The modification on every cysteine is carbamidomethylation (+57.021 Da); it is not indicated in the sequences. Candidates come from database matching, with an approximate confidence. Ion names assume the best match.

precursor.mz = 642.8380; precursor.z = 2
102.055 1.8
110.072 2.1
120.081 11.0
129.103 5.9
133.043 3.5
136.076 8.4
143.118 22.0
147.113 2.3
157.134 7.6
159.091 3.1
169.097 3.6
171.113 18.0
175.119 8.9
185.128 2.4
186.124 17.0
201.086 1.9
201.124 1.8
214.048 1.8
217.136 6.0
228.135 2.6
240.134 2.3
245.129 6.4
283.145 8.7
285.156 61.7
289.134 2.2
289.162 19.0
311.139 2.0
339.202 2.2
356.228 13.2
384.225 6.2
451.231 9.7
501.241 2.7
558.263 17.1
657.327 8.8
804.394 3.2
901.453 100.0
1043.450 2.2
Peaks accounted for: y1 +R 175.119; y2 +N 289.162; y4 +PD 501.241; y5 +G 558.263; y6 +V 657.327; y7 +F 804.394; y8 +P 901.453; y8++ 451.231; b2 +GL 171.113; b3 +N 285.156; b4 +V 384.225; a2 143.118; a4 356.228; PF-CO internal 217.136; LN internal 228.135; PF internal 245.129; immonium F 120.081
First choice: GLNVPFVGPDNR
How sure: 99%
Formula: C57H89N17O17 | Precursor mass error: -0.6 ppm | Intensity explained: 79%

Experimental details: The sample was digested using trypsin. Precursors were fragmented using HCD; instrument: Q Exactive HF.